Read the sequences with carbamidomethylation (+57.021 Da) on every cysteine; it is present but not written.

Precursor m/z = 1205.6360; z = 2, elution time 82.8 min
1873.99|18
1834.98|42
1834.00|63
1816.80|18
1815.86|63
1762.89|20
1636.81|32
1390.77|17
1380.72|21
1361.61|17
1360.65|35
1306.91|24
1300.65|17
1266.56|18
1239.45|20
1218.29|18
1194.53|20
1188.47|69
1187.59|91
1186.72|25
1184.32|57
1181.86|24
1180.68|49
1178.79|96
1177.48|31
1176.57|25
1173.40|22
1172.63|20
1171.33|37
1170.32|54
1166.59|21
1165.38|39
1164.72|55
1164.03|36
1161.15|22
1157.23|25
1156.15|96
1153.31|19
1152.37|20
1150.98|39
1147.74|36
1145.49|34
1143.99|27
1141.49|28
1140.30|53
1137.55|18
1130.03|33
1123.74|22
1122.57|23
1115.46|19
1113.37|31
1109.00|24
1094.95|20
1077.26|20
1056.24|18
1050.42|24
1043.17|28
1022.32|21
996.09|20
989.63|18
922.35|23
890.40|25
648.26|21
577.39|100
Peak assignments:
577.39: y5
1156.15: y23++
1834.00: b19
1834.98: b19 isotope
1147.74: y11
1360.65: y14
890.40: y8
1186.72: y12-H2O
1050.42: b10
922.35: b9
648.26: y6
1762.89: b18
989.63: y9
1361.61: y14 isotope
Best hit: VGGFIAETFQGVGGTVELAPGYLK (highly likely, 90%)
PTMs: none
Monoisotopic mass: 2409.2580 Da
Precursor error: -0.2 ppm
Matched intensity: 26%

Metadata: Digestion enzyme: trypsin. Peptide fragmentation: CID. Fragment masses are of low resolution, good to about 0.5 m/z.